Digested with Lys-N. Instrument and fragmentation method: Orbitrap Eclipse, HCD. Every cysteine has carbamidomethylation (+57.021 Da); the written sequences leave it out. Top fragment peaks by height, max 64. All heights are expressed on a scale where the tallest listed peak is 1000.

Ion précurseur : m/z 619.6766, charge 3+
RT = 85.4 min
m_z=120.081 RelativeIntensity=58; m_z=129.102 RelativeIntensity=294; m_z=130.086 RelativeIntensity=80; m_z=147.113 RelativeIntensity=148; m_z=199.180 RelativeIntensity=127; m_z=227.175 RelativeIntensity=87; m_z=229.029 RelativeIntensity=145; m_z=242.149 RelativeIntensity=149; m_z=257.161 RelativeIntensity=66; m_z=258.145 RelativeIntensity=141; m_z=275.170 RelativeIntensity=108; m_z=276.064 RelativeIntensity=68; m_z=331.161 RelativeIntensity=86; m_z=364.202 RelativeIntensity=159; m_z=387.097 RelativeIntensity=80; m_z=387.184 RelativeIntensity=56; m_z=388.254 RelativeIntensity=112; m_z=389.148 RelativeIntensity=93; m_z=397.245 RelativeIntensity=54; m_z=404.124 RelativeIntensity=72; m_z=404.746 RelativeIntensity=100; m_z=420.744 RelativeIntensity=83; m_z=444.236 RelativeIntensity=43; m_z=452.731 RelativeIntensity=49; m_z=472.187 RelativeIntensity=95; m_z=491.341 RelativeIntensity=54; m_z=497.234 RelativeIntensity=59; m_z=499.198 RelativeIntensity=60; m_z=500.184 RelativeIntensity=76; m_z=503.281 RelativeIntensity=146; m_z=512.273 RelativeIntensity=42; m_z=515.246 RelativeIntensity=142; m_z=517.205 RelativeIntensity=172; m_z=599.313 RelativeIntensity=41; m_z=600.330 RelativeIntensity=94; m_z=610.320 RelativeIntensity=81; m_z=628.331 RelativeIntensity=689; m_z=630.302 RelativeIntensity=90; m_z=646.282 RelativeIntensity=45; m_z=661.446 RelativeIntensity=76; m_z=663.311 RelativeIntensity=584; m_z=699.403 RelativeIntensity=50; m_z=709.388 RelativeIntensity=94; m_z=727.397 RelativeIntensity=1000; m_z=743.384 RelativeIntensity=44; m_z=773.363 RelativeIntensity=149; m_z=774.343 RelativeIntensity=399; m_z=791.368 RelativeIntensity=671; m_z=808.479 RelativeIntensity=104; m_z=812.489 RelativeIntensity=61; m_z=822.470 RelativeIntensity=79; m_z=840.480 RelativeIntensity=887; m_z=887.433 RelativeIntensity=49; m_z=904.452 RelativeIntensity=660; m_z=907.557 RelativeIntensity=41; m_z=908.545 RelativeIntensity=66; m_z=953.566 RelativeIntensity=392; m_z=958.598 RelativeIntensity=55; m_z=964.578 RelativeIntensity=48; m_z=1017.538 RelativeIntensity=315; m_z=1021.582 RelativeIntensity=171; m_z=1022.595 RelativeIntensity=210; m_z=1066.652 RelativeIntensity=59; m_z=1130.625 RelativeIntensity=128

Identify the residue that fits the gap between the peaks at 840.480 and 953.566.
The peaks are 113.086 apart, matching leucine or isoleucine (L/I) with residue mass 113.084.

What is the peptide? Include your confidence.
KSDPSIVLLLQCDIQK 0.99

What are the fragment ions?
147.113: y1+, 275.170: y2+, 388.254: y3+, 503.281: y4+, 663.311: y5+, 791.368: y6+, 904.452: y7+, 452.731: y7++, 1017.538: y8+, 1130.625: y9+, 331.161: b3+, 515.246: b5+, 628.331: b6+, 727.397: b7+, 364.202: b7++, 840.480: b8+, 420.744: b8++, 953.566: b9+, 1066.652: b10+, 129.102: y1-H2O+, 130.086: y1-NH3+, 257.161: y2-H2O+, 258.145: y2-NH3+, 646.282: y5-NH3+, 773.363: y6-H2O+, 774.343: y6-NH3+, 387.184: y6-H2O++, 887.433: y7-NH3+, 497.234: b5-H2O+, 610.320: b6-H2O+, 709.388: b7-H2O+, 822.470: b8-H2O+, 699.403: a7+, 812.489: a8+, 199.180: int. LL-CO, 227.175: int. LL, 242.149: int. LQ, 276.064: int. CD, 389.148: int. CDI, 397.245: int. PSIV, 404.124: int. QCD, 517.205: int. LQCD

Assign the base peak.
m/z 727.397 is assigned as b7+, that is, the first 7 residues (KSDPSIV), charge 1+.

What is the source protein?
Visinin-like protein 1 (VSNL1, P62760), residues 176 to 191.